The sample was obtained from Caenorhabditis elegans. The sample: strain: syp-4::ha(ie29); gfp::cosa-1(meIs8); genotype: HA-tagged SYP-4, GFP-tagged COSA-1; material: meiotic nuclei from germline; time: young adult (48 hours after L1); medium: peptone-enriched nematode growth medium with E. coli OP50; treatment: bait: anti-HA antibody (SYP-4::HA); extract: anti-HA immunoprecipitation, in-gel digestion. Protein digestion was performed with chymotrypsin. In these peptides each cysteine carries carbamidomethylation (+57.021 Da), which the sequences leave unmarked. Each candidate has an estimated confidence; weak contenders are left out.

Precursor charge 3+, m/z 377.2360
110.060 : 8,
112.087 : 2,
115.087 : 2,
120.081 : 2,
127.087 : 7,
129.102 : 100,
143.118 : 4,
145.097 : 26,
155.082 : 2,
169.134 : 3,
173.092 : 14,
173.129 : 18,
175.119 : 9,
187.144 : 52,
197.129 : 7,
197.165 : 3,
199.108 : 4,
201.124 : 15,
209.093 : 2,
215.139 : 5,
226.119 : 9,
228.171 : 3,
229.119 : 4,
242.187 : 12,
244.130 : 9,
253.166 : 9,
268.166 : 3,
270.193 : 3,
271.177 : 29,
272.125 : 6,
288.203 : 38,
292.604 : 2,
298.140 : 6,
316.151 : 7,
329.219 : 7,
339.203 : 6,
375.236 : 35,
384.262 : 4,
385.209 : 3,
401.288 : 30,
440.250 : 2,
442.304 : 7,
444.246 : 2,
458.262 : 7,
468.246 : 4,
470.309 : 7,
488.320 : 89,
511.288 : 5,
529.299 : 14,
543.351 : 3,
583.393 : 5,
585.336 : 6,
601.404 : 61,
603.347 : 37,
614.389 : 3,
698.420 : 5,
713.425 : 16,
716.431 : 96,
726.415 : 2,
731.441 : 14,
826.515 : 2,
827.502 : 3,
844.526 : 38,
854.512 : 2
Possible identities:
  ATLKDISIRL 99%
Modified residues: none | Chemical formula: C50H92N14O15 | Theoretical neutral mass: 1128.6867 Da | Intensity explained: 66% | Cleavages seen: 7 of 9 | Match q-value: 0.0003 | Taxon: Caenorhabditis elegans | Neutral mass: 1128.686 Da
Assigned peaks: 288.203 y2; 401.288 y3; 488.320 y4; 601.404 y5; 716.431 y6; 844.526 y7; 173.092 b2; 529.299 b5; 270.193 y2-H2O; 271.177 y2-NH3; 384.262 y3-NH3; 470.309 y4-H2O; 583.393 y5-H2O; 698.420 y6-H2O; 826.515 y7-H2O; 827.502 y7-NH3; 155.082 b2-H2O; 268.166 b3-H2O; 511.288 b5-H2O; 145.097 a2; 173.129 internal IS-CO; 187.144 internal TL-CO; 197.129 internal TL-H2O; 201.124 internal IS; 215.139 internal TL; 229.119 internal DI; 242.187 internal LK; 244.130 internal KD; 298.140 internal DIS-H2O; 316.151 internal DIS; 444.246 internal KDIS; 458.262 internal TLKD; 112.087 immonium R-NH3